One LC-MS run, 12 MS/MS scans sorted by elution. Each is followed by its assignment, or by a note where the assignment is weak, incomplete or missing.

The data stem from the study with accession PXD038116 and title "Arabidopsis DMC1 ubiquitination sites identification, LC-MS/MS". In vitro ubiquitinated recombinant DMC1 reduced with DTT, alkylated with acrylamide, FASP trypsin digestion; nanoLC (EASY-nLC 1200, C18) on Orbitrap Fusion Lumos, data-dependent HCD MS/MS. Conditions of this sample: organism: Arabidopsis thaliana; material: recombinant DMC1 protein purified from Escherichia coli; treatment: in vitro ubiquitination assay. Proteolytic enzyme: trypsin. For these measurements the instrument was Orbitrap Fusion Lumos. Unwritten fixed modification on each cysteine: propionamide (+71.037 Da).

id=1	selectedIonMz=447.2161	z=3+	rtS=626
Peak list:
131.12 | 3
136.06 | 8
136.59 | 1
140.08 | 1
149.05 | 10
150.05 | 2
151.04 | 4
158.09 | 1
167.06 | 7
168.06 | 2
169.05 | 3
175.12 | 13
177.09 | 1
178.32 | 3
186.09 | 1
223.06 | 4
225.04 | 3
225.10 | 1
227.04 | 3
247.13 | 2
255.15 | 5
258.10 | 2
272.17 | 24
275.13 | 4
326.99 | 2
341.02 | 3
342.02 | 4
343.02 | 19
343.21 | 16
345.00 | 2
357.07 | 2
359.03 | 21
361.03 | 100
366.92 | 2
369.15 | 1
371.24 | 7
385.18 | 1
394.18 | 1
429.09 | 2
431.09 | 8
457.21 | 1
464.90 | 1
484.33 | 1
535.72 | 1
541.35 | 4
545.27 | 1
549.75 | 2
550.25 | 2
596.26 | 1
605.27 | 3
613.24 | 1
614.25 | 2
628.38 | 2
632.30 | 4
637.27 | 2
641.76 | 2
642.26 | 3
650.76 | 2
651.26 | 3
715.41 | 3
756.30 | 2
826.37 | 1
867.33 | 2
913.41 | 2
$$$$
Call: IQGQSGHSSDPAR (medium, 75%); IQGQSGHSSDAPR (very low, 10%)
Two adjacent residues could be the other way round.
What each peak is (first sequence):
mz,ion
175.12,y1
343.21,y3
545.27,y5
632.30,y6
385.18,y7^2+
826.37,y8
913.41,y9
457.21,y9^2+
549.75,y11^2+
158.09,y1-17
605.27,y12-17^2+

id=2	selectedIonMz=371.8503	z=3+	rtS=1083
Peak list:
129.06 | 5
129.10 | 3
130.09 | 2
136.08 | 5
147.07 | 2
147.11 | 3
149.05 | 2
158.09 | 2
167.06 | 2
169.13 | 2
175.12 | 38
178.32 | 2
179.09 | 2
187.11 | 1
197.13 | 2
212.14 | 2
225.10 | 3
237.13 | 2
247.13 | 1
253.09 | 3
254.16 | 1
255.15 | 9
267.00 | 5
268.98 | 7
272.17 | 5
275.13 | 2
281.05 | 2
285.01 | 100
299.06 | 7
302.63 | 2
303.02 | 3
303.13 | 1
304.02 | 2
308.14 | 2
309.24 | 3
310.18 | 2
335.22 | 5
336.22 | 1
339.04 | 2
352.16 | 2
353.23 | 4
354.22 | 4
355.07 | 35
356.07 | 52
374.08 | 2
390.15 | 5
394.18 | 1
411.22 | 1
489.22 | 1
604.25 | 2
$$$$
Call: DHHVDVTYK (fairly high, 90%)
Mods: none
Mass error: +3.6 ppm
Bonds covered: 7 of 8
What each peak is:
mz,ion
147.11,y1
310.18,y2
411.22,y3
253.09,b2
390.15,b3
489.22,b4
604.25,b5
302.63,b5^2+
352.16,b6^2+
129.10,y1-18
130.09,y1-17
225.10,a2
136.08,Y immonium

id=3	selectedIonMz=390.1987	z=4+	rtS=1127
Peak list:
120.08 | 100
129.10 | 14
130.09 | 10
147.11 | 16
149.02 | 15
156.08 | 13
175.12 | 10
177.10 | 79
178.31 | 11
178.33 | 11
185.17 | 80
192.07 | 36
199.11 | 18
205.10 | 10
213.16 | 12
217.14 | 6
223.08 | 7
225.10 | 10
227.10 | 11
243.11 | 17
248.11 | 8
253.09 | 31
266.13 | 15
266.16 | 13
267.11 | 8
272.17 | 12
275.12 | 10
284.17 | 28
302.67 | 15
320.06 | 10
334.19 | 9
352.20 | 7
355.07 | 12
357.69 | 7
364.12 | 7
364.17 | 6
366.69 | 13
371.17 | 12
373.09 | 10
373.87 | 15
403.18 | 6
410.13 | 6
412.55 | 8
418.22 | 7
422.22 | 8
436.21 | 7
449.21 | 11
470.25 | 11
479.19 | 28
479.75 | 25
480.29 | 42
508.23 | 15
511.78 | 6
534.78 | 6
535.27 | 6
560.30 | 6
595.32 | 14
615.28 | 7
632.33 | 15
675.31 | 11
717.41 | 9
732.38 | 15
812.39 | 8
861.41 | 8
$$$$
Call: GFTPSRPGHLHGAHS (fairly high, 90%)
Mods: none
Mass error: +3.9 ppm
Bonds covered: 6 of 14
What each peak is:
mz,ion
243.11,y2
371.17,y4
508.23,y5
534.78,y10^2+
418.22,y12^3+
205.10,b2
225.10,y2-18
177.10,a2
266.13,internal HGA
403.18,internal HGAH
632.33,internal PSRPGH
120.08,F immonium

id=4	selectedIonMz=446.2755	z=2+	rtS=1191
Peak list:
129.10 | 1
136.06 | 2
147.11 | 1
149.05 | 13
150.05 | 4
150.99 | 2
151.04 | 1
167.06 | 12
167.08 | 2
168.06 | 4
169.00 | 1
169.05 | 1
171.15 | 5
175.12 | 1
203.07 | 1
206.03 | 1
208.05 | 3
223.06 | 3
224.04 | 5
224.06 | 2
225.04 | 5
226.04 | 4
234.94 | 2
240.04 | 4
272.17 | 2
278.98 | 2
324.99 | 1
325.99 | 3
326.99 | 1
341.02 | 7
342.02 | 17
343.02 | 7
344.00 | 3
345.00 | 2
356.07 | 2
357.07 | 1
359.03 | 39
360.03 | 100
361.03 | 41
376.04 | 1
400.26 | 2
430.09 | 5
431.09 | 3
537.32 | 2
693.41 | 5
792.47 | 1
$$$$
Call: VVGVHGPVK (fairly high, 90%)
Mods: none
Mass error: +3.0 ppm
Bonds covered: 5 of 8
What each peak is:
mz,ion
147.11,y1
400.26,y4
537.32,y5
693.41,y7
792.47,y8
129.10,y1-18
171.15,a2

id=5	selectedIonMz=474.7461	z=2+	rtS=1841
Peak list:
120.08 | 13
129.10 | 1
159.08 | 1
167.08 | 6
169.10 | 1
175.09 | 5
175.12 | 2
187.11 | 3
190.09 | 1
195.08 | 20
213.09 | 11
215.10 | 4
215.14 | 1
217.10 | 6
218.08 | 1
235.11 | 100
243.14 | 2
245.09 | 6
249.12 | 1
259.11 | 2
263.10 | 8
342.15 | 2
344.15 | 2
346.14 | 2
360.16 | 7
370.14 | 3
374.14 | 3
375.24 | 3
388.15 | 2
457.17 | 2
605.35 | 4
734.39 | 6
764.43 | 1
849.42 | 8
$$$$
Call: VDEMVTVR (fairly high, 90%)
Mods: none
Mass error: +3.2 ppm
Bonds covered: 5 of 7
What each peak is:
mz,ion
175.12,y1
375.24,y3
605.35,y5
734.39,y6
849.42,y7
215.10,b2
344.15,b3
457.17,b4-18
187.11,a2

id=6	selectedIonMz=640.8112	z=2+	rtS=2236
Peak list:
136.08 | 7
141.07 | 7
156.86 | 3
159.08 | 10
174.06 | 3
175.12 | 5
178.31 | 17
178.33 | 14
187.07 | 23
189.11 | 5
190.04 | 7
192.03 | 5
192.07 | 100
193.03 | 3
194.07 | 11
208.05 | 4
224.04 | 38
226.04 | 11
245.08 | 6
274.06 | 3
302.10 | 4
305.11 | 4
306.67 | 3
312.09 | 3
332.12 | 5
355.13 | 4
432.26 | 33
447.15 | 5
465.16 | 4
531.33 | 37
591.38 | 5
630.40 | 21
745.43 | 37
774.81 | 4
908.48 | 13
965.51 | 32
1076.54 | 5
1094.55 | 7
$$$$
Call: ADEGYDVVGTVR (high, 99%)
Mods: none
Mass error: +2.7 ppm
Bonds covered: 8 of 11
What each peak is:
mz,ion
175.12,y1
432.26,y4
531.33,y5
630.40,y6
745.43,y7
908.48,y8
965.51,y9
1094.55,y10
187.07,b2
1076.54,y10-18
355.13,b4-18
159.08,a2
245.08,internal DE
302.10,internal DEG
465.16,internal DEGY
136.08,Y immonium

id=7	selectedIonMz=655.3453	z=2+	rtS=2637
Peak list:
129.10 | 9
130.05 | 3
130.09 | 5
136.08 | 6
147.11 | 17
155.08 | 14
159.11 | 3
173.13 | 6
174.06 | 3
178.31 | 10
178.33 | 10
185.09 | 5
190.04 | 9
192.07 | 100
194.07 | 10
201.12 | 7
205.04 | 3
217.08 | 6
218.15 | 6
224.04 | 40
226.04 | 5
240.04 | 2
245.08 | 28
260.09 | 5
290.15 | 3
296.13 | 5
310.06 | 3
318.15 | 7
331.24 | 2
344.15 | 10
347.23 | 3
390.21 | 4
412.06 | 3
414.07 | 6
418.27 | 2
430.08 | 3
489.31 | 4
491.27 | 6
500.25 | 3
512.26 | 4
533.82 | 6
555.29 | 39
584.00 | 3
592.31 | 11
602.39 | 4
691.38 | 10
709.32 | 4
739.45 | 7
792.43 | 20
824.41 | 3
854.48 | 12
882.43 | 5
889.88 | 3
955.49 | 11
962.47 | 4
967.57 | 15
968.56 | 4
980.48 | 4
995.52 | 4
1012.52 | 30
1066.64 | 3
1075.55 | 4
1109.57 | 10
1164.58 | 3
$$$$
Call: LSPGYTVTTGWK (high, 99%)
Mods: none
Mass error: +3.5 ppm
Bonds covered: 9 of 11
What each peak is:
mz,ion
147.11,y1
390.21,y3
491.27,y4
592.31,y5
691.38,y6
792.43,y7
955.49,y8
1012.52,y9
1109.57,y10
555.29,y10^2+
201.12,b2
129.10,y1-18
130.09,y1-17
500.25,b5-18
173.13,a2
318.15,internal PGY
136.08,Y immonium
Likely interfering peptide: DEVIDHLGTIAK, charge 2, m/z 655.85; its peaks: y2 218.15, b2 245.08, y3 331.24, b3 344.15, y5 489.31, y6 602.39, b6 709.32, y7 739.45, y8 854.48, y9 967.57, y10 1066.64

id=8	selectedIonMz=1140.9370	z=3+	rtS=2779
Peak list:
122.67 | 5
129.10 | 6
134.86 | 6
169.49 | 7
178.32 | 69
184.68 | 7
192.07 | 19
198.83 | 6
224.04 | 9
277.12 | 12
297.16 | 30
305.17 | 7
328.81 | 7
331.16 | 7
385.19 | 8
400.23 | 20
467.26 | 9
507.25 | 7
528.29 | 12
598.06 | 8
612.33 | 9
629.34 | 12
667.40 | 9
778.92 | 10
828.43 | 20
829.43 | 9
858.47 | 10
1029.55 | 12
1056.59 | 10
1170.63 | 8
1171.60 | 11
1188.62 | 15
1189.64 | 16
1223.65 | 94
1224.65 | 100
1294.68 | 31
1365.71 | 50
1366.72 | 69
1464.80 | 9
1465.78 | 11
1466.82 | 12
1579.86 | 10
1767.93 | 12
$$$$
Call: FEVGTKPVTQTPQAAVTSNVAAPAQVAQTQPQR (fairly high, 90%)
Mods: none
Mass error: +2.8 ppm
Bonds covered: 11 of 32
What each peak is:
mz,ion
400.23,y3
528.29,y4
629.34,y5
828.43,y7
1223.65,y11
612.33,y11^2+
1294.68,y12
1365.71,y13
1464.80,y14
277.12,b2
858.47,b8
1188.62,b11
1170.63,b11-18
1171.60,b11-17
297.16,internal PQA
331.16,internal TQT
467.26,internal PQAAV
1224.65,y11 isotope
1366.72,y13 isotope

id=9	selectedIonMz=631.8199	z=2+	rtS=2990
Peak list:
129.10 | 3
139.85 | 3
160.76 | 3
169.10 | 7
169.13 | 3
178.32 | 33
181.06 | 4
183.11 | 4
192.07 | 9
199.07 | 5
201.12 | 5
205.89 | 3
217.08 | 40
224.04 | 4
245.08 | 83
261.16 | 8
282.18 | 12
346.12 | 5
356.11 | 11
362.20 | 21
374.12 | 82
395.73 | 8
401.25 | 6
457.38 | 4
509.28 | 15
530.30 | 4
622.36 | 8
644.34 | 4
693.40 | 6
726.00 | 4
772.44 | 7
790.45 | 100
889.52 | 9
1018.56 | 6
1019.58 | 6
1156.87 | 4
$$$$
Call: DEEVPALFTNK (high, 99%)
Mods: none
Mass error: +4.9 ppm
Bonds covered: 8 of 10
What each peak is:
mz,ion
261.16,y2
362.20,y3
509.28,y4
622.36,y5
693.40,y6
790.45,y7
395.73,y7^2+
889.52,y8
1018.56,y9
245.08,b2
374.12,b3
129.10,y1-18
772.44,y7-18
356.11,b3-18
217.08,a2
346.12,a3
169.10,internal PA
282.18,internal PAL
530.30,internal PALFT
644.34,internal PALFTN
1019.58,y9 isotope

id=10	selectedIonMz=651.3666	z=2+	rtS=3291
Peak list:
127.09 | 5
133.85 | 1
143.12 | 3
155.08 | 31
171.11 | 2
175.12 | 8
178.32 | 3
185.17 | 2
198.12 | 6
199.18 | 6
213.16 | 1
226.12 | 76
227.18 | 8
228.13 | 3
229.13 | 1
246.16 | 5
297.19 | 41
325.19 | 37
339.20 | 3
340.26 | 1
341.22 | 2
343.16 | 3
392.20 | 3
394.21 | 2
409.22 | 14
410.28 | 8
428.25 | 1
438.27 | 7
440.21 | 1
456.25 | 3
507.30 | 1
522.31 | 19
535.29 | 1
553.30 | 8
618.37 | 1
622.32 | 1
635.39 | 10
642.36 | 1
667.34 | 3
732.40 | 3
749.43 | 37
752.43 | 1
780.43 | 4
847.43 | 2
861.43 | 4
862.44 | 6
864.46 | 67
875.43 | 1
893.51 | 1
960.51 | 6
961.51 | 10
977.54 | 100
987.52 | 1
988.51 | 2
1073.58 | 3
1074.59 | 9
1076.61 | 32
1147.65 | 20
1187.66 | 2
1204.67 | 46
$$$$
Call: VAGIPGEFDKLR (fairly high, 90%)
Mods: none
Mass error: +3.6 ppm
Bonds covered: 5 of 11
What each peak is:
mz,ion
175.12,y1
864.46,y7
961.51,y8
1074.59,y9
171.11,b2
228.13,b3
341.22,b4
438.27,b5
847.43,y7-17
143.12,a2
410.28,a5
642.36,precursor-18^2+

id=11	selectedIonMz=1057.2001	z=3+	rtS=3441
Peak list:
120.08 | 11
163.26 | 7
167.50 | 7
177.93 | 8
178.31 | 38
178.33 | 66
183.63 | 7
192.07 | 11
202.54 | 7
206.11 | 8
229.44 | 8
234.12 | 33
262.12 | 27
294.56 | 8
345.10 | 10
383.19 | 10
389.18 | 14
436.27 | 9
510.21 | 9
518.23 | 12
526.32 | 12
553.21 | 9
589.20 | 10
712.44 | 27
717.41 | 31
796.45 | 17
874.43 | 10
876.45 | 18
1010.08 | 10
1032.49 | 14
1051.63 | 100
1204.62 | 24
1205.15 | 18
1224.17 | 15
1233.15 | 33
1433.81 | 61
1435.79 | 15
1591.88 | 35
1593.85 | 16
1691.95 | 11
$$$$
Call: NFNDDVGPYEQSLVGTPVADPNKPLEVVR (fairly high, 90%)
Mods: none
Mass error: +1.8 ppm
Bonds covered: 7 of 28
What each peak is:
mz,ion
712.44,y6
1051.63,y9
526.32,y9^2+
1433.81,y13
717.41,y13^2+
1591.88,y15
796.45,y15^2+
1010.08,y19^2+
1233.15,y23^2+
262.12,b2
589.20,b5-17
234.12,a2
345.10,internal NDD
383.19,internal PVAD
120.08,F immonium

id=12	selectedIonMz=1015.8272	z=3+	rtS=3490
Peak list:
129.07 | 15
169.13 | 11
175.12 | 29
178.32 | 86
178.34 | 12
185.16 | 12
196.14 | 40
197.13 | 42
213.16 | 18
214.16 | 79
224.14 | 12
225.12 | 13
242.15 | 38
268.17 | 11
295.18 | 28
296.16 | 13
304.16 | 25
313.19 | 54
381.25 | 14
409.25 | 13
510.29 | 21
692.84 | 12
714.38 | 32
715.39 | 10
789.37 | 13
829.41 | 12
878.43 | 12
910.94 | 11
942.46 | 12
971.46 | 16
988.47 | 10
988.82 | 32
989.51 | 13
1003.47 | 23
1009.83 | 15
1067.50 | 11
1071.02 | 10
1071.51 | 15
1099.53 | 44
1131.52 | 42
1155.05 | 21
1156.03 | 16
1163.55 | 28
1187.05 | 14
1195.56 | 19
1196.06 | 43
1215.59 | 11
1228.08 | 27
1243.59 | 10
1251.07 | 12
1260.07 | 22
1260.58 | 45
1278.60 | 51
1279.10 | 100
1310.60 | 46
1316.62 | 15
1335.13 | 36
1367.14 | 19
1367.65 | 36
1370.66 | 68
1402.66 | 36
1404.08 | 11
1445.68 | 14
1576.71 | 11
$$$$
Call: QIALTEQGAQWLEENREQVEM(+15.99)IEER (fairly high, 90%)
Mods: oxidation on M21
Mass error: +2.9 ppm
Bonds covered: 11 of 24
What each peak is:
mz,ion
175.12,y1
304.16,y2
789.37,y12^2+
1003.47,y15^2+
1067.50,y16^2+
1131.52,y18^2+
1195.56,y19^2+
1260.07,y20^2+
1310.60,y21^2+
1367.14,y22^2+
1402.66,y23^2+
242.15,b2
313.19,b3
1316.62,y10-18
971.46,y15-64^2+
1099.53,y18-64^2+
1163.55,y19-64^2+
1187.05,y19-17^2+
1228.08,y20-64^2+
1251.07,y20-18^2+
1278.60,y21-64^2+
1370.66,y23-64^2+
224.14,b2-18
225.12,b2-17
295.18,b3-18
296.16,b3-17
409.25,b4-17
510.29,b5-17
214.16,a2
1009.83,precursor-18^3+
1196.06,y19^2+ isotope
1260.58,y20^2+ isotope
1279.10,y21-64^2+ isotope
1367.65,y22^2+ isotope